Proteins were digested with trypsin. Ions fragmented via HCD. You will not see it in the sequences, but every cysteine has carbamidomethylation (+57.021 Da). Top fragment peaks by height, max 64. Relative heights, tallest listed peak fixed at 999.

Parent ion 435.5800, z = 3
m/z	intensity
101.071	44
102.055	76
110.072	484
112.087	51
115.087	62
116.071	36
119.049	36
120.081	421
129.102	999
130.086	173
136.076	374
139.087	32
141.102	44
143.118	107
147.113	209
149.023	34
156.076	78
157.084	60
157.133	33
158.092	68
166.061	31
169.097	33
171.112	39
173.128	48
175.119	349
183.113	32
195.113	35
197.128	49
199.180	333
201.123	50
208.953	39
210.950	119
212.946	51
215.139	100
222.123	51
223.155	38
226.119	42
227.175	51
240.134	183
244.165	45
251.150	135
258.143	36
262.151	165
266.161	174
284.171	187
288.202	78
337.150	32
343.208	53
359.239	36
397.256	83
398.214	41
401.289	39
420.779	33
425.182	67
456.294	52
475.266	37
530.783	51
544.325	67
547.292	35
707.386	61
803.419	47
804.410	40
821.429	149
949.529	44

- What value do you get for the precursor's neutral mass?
  First m/z − 1.00728, then × 3: 1303.718 Da.

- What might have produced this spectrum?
  1. LIEKNYFLHK	0.90

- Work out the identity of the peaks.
  147.11,y1
284.17,y2
397.26,y3
544.33,y4
707.39,y5
821.43,y6
949.53,y7
475.27,y7++
227.18,b2
129.10,y1-H2O
130.09,y1-NH3
266.16,y2-H2O
804.41,y6-NH3
530.78,y8-H2O++
199.18,a2
223.16,internal LH-CO
240.13,internal EK-H2O
251.15,internal LH
258.14,internal EK
425.18,internal NYF
102.06,immonium E
110.07,immonium H
120.08,immonium F
136.08,immonium Y

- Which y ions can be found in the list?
  y1, y2, y3, y4, y5, y6 and y7.

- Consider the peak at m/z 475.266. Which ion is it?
  The annotation at m/z 475.266 is y7++, which stands for the last 7 residues (KNYFLHK), charge 2+.

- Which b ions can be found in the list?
  b2.

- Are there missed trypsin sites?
  1 in total, after K4.